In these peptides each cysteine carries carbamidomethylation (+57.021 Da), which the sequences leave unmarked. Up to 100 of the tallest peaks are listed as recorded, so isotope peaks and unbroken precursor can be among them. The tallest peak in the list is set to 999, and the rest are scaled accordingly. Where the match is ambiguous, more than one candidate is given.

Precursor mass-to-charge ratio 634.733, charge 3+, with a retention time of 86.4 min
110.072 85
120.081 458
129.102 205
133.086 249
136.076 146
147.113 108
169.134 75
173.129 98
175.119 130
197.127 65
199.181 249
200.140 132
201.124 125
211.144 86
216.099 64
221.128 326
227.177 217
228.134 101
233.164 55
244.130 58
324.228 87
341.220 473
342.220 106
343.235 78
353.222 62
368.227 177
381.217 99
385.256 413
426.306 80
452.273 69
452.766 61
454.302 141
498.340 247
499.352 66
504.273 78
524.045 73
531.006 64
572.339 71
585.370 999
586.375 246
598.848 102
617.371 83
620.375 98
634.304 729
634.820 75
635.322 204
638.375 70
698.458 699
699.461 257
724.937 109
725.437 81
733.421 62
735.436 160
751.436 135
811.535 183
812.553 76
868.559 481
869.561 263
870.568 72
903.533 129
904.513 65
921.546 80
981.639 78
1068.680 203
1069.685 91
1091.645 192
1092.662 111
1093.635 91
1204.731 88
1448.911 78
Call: ILNLPSPVSLGLLSLPLR, 99%
Chemical formula: C89H156N22O23
Cleavages seen: 14 of 17
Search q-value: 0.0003
Protein match: Josephin-2 (JOSD2, Q8TAC2)
Location: 105-122
Organism: Homo sapiens
Ion assignments:
mz,ion
175.119,y1 +R
385.256,y3 +PL
498.340,y4 +L
585.370,y5 +S
698.458,y6 +L
811.535,y7 +L
868.559,y8 +G
981.639,y9 +L
1068.680,y10 +S
1448.911,y14
724.937,y14^2
227.177,b2 +IL
341.220,b3 +N
454.302,b4 +L
638.375,b6 +PS
735.436,b7 +P
921.546,b9 +VS
1091.645,b11 +LG
1204.731,b12 +L
368.227,y3-NH3
620.375,b6-H2O
903.533,b9-H2O
904.513,b9-NH3
199.181,a2
426.306,a4
169.134,int PV-CO
173.129,int SL-CO
197.127,int PV
200.140,int LN-CO
201.124,int SL
211.144,int LP
228.134,int LN
324.228,int LPL
342.220,b3 M+1
586.375,y5 M+1
699.461,y6 M+1
725.437,y14^2 M+1
869.561,y8 M+1
870.568,y8 M+2
1069.685,y10 M+1

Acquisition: The material is from Homo sapiens. Sample details: material: cell lysate affinity pull-down. Protein digestion was performed with trypsin. The instrument in this experiment was Q Exactive Plus; ions were fragmented by HCD.